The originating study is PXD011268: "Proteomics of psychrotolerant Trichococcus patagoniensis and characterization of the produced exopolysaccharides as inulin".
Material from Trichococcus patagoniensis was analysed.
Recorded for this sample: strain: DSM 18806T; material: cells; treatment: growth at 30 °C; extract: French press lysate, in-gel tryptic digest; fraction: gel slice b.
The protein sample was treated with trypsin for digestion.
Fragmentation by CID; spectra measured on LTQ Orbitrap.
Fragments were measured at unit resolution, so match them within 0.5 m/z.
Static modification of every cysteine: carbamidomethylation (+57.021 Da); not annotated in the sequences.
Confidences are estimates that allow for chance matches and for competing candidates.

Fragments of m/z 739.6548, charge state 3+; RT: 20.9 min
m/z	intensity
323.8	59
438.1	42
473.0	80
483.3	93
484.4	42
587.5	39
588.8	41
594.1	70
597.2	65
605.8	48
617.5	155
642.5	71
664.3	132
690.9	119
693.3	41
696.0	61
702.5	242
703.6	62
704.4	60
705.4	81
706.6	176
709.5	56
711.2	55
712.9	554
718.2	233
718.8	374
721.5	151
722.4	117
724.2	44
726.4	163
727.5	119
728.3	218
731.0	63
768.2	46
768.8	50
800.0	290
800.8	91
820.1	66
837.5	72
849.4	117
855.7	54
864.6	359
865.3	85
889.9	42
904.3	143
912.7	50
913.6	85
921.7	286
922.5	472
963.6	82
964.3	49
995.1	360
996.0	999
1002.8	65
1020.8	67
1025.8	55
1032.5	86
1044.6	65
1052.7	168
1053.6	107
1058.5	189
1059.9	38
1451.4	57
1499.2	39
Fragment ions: 438.1 = y3 | 588.8 = y10^2 | 617.5 = y11^2 | 664.3 = y17^3 | 690.9 = y12^2 | 726.4 = y13^2 | 800.0 = y14^2 or b15-H2O^2 | 837.5 = b7 | 864.6 = y15^2 | 921.7 = y16^2 | 995.1 = y17^2 | 1032.5 = y8 | 1052.7 = y18^2
Candidate: LNM[Oxidation]DEFAM[Oxidation]GGSTENSYYKK
Confidence: 99%
Chemical formula: C94H141N23O35S2 | Calculated mass: 2215.9402 Da | Matched intensity: 26% | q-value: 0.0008 | Precursor neutral mass: 2215.943 Da | Order not shown by the fragments: E5-F6, G10-S11, T12-Y16, Y17-K19